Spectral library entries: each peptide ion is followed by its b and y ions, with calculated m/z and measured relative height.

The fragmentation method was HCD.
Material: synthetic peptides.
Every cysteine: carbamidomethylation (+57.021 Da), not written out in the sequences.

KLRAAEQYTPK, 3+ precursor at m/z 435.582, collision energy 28
[147.113]=14 [y1]
[173.110]=1 [y3^2]
[235.166]=1 [b4^2]
[244.166]=70 [y2]
[254.642]=2 [y4^2]
[270.684]=2 [b5^2]
[318.671]=1 [y5^2]
[335.206]=11 [b6^2]
[345.213]=12 [y3]
[398.287]=1 [b3]
[399.235]=13 [b7^2]
[469.325]=1 [b4]
[480.767]=14 [b8^2]
[508.277]=15 [y4]
[531.291]=14 [b9^2]
[532.280]=16 [y9^2]
[540.362]=3 [b5]
[579.817]=18 [b10^2]
[588.822]=100 [y10^2]
[636.335]=12 [y5]
[669.404]=9 [b6]
[765.378]=3 [y6]
[797.463]=7 [b7]
[836.415]=1 [y7]
[907.452]=1 [y8]
[960.526]=3 [b8]
[1061.574]=2 [b9]

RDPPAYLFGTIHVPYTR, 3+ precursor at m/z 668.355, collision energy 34
[175.119]=29 [y1]
[272.135]=27 [b2]
[276.167]=5 [y2]
[350.674]=3 [b6^2]
[386.709]=15 [y6^2]
[407.216]=11 [b7^2]
[439.230]=5 [y3]
[443.251]=5 [y7^2]
[480.751]=4 [b8^2]
[509.261]=8 [b9^2]
[522.285]=5 [y9^2]
[536.283]=100 [y4]
[537.278]=40 [b5]
[595.819]=4 [y10^2]
[635.351]=48 [y5]
[684.857]=14 [b12^2]
[700.341]=52 [b6]
[734.391]=8 [b13^2]
[772.410]=60 [y6]
[813.425]=37 [b7]
[866.464]=12 [y15^2]
[885.494]=11 [y7]
[960.494]=12 [b8]
[986.542]=9 [y8]
[1017.515]=8 [b9]
[1043.563]=22 [y9]
[1118.563]=19 [b10]
[1190.632]=21 [y10]
[1231.647]=25 [b11]

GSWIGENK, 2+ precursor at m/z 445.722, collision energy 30
[145.061]=10 [b2]
[147.113]=8 [y1]
[261.156]=34 [y2]
[331.140]=12 [b3]
[373.695]=3 [y6^2]
[390.198]=4 [y3]
[447.220]=100 [y4]
[560.304]=74 [y5]
[746.383]=17 [y6]

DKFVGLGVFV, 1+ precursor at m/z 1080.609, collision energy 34
[244.129]=65 [b2]
[265.155]=57 [y2]
[364.223]=3 [y3]
[391.198]=100 [b3]
[421.245]=4 [y4]
[490.266]=79 [b4]
[534.329]=6 [y5]
[547.287]=56 [b5]
[591.350]=13 [y6]
[660.372]=84 [b6]
[690.419]=13 [y7]
[717.393]=70 [b7]
[816.461]=93 [b8]
[837.487]=3 [y8]
[963.530]=23 [b9]
[965.582]=4 [y9]

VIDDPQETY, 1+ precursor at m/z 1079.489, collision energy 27
[182.081]=2 [y1]
[213.160]=8 [b2]
[283.129]=2 [y2]
[328.187]=3 [b3]
[412.171]=3 [y3]
[443.214]=20 [b4]
[540.266]=8 [b5]
[637.283]=100 [y5]
[668.325]=21 [b6]
[752.310]=9 [y6]
[797.368]=39 [b7]
[867.337]=2 [y7]
[898.415]=24 [b8]
[980.421]=1 [y8]

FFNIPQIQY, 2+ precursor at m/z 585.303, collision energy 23
[182.081]=19 [y1]
[295.144]=7 [b2]
[310.140]=15 [y2]
[409.187]=47 [b3]
[423.224]=6 [y3]
[522.271]=31 [b4]
[619.324]=1 [b5]
[648.335]=100 [y5]
[747.382]=15 [b6]
[761.419]=2 [y6]
[860.466]=19 [b7]
[988.525]=13 [b8]

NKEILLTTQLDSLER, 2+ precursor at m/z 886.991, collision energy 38
[175.119]=45 [y1]
[243.145]=52 [b2]
[304.162]=6 [y2]
[372.188]=68 [b3]
[417.246]=5 [y3]
[457.271]=4 [b8^2]
[485.272]=29 [b4]
[504.278]=100 [y4]
[598.356]=13 [b5]
[619.305]=12 [y5]
[711.440]=3 [b6]
[732.389]=9 [y6]
[860.447]=12 [y7]
[961.495]=33 [y8]
[1062.543]=71 [y9]
[1175.627]=69 [y10]
[1288.711]=65 [y11]
[1401.795]=35 [y12]
[1530.837]=22 [y13]

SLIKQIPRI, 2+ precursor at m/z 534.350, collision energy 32
[132.102]=5 [y1]
[201.123]=52 [b2]
[314.207]=7 [b3]
[377.750]=36 [y6^2]
[385.256]=27 [y3]
[434.292]=19 [y7^2]
[468.803]=6 [b8^2]
[490.834]=7 [y8^2]
[498.340]=24 [y4]
[570.361]=10 [b5]
[626.398]=100 [y5]
[754.493]=96 [y6]
[867.577]=33 [y7]